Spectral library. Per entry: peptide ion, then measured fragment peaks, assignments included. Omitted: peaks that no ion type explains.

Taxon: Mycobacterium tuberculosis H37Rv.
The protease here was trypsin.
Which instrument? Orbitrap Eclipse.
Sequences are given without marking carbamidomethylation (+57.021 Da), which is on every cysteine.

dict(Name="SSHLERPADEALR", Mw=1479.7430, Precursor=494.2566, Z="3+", peak_mz=[110.071,158.092,175.119,312.130,436.235,464.256,465.247,488.284,528.778,585.320,603.309,653.850,771.401], y=[30.7,7.4,30.2,11.5,58.9,13.7,13.0,18.2,38.6,100.0,7.4,21.1,26.7], ion=["imm H","y1-NH3","y1","b3","y11+++","y8++","y12+++","y4","y9++","y10++","y5","y11++","y7"])
Confidence in the match: 99%

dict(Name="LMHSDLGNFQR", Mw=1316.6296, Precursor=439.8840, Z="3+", peak_mz=[110.071,120.081,158.092,175.119,269.108,286.152,292.630,303.179,340.127,382.192,450.248,471.166,547.264,564.292,584.251,604.285,621.317], y=[93.1,63.8,23.2,100.0,31.8,34.1,21.4,40.9,64.4,21.9,77.9,34.7,28.0,38.4,74.2,82.2,43.7], ion=["imm H","imm F","y1-NH3","y1","int. MH","y2-NH3","b5++","y2","int. HSD","b3","y3","int. MHSD","y4-NH3","y4","b5","y5-NH3","y5"])
Confidence in the match: 99%

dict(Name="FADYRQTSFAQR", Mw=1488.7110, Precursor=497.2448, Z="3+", peak_mz=[120.080,136.075,158.093,175.118,191.117,219.113,286.148,374.214,521.282,569.793,570.291,578.797,608.309,627.305,636.311,671.830,709.362,820.400,837.423], y=[99.7,10.4,4.0,20.4,21.4,7.2,4.3,8.0,11.5,4.9,6.2,100.0,6.9,5.0,49.0,49.4,6.1,3.9,9.6], ion=["imm F","imm Y","y1-NH3","y1","a2","b2","y2-NH3","y3","y4","y9-H2O++","y9-H2O++ iso1","y9++","y5","y10-H2O++","y10++","y11++","y6","y7-NH3","y7"])
Confidence in the match: 99%

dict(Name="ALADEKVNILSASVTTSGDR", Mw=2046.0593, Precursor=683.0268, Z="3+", peak_mz=[157.133,175.119,185.129,434.204,535.249,636.297,735.364,822.403,841.445,893.432,954.528,980.466,1093.547], y=[50.6,28.9,24.1,17.3,32.9,100.0,41.9,56.4,30.8,33.7,50.9,70.5,19.5], ion=["a2","y1","b2","y4","y5","y6","y7","y8","b8","y9","b9","y10","y11"])
Confidence in the match: 99%